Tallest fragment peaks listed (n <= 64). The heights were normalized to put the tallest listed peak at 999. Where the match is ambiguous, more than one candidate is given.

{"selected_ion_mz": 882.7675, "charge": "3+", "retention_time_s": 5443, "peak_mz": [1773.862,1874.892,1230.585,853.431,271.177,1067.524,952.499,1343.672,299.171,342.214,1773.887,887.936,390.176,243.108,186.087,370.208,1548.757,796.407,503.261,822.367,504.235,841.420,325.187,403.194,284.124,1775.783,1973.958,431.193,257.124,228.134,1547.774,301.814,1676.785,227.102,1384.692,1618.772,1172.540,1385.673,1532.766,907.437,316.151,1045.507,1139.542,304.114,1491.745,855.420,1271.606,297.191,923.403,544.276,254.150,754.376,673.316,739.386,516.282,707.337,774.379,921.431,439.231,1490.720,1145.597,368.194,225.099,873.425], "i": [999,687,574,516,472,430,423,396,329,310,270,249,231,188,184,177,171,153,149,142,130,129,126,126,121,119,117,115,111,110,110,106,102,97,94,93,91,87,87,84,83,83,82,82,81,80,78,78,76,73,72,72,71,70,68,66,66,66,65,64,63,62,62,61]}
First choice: AGGLASTDVTPEGFLYDVGGHVIFSH
Chance of being right: 99%
Theoretical neutral mass: 2645.2762 Da | Precursor error: +1.7 ppm | Intensity explained: 72% | Organism: Sordaria macrospora | Precursor neutral mass: 2645.281 Da
Ion assignments:
1773.862 → y16
1874.892 → y17
1230.585 → y11
853.431 → y8
271.177 → a4
1067.524 → y10
952.499 → y9
1343.672 → y12
299.171 → b4
342.214 → a5
390.176 → y3
243.108 → y2
186.087 → b3
370.208 → b5
796.407 → y7
503.261 → y4
284.124 → internal PEG
1973.958 → y18
431.193 → internal PEGF
228.134 → internal GGL
1547.774 → y14
1676.785 → y15
227.102 → internal PE
316.151 → internal TDV
304.114 → internal STD
855.420 → b10-H2O
544.276 → internal PEGFL
754.376 → b9-H2O
673.316 → b8
739.386 → y6
707.337 → internal PEGFLY
774.379 → y14++
439.231 → b6-H2O
1490.720 → y13
225.099 → y2-H2O
873.425 → b10

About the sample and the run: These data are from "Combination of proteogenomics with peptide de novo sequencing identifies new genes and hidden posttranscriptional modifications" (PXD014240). The sample is from Sordaria macrospora. Conditions of this sample: strain: R19027 (wild type); genotype: wild type; genome: PRJNA391581; material: mycelium; time: 7 days; medium: BMM liquid medium; method: trypsin digestion, pH 8. The proteins underwent trypsin digestion.